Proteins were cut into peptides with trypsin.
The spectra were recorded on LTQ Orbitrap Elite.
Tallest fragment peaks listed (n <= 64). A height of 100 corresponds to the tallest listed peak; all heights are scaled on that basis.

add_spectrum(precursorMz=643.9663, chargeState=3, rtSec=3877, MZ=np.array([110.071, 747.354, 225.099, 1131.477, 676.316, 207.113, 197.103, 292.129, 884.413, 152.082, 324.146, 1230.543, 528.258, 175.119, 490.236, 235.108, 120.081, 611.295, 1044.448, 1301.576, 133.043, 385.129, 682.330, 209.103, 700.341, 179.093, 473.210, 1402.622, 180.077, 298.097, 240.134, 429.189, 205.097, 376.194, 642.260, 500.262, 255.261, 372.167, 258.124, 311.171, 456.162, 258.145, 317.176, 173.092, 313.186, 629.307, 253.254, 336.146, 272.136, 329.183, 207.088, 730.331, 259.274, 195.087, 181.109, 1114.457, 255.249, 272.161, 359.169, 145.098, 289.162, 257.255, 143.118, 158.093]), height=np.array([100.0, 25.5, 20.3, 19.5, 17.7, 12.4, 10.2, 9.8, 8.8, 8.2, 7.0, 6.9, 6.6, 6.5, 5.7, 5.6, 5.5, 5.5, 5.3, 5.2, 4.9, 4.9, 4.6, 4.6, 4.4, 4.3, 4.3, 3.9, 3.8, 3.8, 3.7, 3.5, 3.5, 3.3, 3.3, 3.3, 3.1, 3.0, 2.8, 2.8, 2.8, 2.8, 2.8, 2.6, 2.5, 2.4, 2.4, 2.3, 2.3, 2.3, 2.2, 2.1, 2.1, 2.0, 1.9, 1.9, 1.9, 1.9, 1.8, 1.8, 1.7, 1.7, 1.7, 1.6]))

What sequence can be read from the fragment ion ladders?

The precursor ion (m/z 643.9663, charge 3+) has a neutral mass of 1928.877 Da.

Stepping through the y ions from the C-terminus, beginning from water plus a proton (19.018):
y1 175.119: +156.101 = R
y2 289.162: +114.043 = N
y3 376.194: +87.032 = S
y4 490.236: +114.042 = N
y5 676.316: +186.080 = W
y6 747.354: +71.038 = A
y7 884.413: +137.059 = H
y8 1044.448: +160.035 = C(+57.02)
y9 1131.477: +87.029 = S
y10 1230.543: +99.066 = V
y11 1301.576: +71.033 = A
y12 1402.622: +101.046 = T
Last y ion to MH+: 527.26 = a gap, left open

Stepping through the b ions from the N-terminus, beginning from a proton (1.007):
b2 225.099: +224.092 = possibly H + S
b3 372.167: +147.068 = F
b4 429.189: +57.022 = G
b5 528.258: +99.069 = V
b6 629.307: +101.049 = T
b7 700.341: +71.034 = A

Putting the steps together: <gap 224.092>FGVTAVSC(+57.02)HAWNSNR. This is not a full sequence.

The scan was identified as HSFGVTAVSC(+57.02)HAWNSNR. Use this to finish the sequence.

224.092 = HS (calculated 224.091)
Calculated mass 1928.870 Da; observed 1928.877 Da.

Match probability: 99%
Peak annotations:
175.12  y1
289.16  y2
376.19  y3
490.24  y4
676.32  y5
747.35  y6
884.41  y7
1044.45  y8
1131.48  y9
1230.54  y10
1301.58  y11
1402.62  y12
225.10  b2
372.17  b3
429.19  b4
528.26  b5
629.31  b6
700.34  b7
158.09  y1-NH3
272.14  y2-NH3
359.17  y3-NH3
473.21  y4-NH3
730.33  y6-NH3
1114.46  y9-NH3
207.09  b2-H2O
611.30  b6-H2O
682.33  b7-H2O
197.10  a2
500.26  a5
145.10  internal TA-CO
173.09  internal TA
181.11  internal HA-CO
205.10  internal FG
207.11  internal SF-CO
209.10  internal HA
235.11  internal SF
240.13  internal GVT-H2O
258.12  internal AW
258.15  internal GVT
272.16  internal VTA
292.13  internal SFG
298.10  internal C(+57.02)H
329.18  internal GVTA
385.13  internal SC(+57.02)H
110.07  imm. H
120.08  imm. F
133.04  imm. C(cam)